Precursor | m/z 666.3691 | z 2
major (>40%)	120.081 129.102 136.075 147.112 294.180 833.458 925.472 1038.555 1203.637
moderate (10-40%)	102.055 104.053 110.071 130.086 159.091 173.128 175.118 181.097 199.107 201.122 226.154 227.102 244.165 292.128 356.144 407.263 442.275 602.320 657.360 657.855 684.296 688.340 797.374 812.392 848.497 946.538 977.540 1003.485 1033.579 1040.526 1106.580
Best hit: KPEEWAALIFK (99%)
PTMs: none; Explained intensity: 64%; Bond coverage: 8 of 10; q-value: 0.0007; Observed mass: 1330.724 Da; Order taken from the database: W5-A7
Peak assignments: 102.055 is E immonium, 120.081 is F immonium, 129.102 is y1-H2O, 130.086 is y1-NH3, 147.112 is y1, 159.091 is W immonium, 199.107 is int(PE-CO), 226.154 is b2, 227.102 is int(PE), 294.180 is y2, 356.144 is int(PEE), 407.263 is y3, 602.320 is y10^2, 657.360 is parent-H2O^2, 657.855 is parent-NH3^2, 684.296 is int(PEEWAA), 812.392 is b7, 848.497 is y7, 925.472 is b8, 977.540 is y8, 1038.555 is b9, 1106.580 is y9, 1203.637 is y10

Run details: The specimen is from Actinia fragacea. Sample conditions: extract: SDT buffer protein extract, trypsin digest. Peptides were produced with trypsin as the protease. Setup: Q Exactive HF, HCD.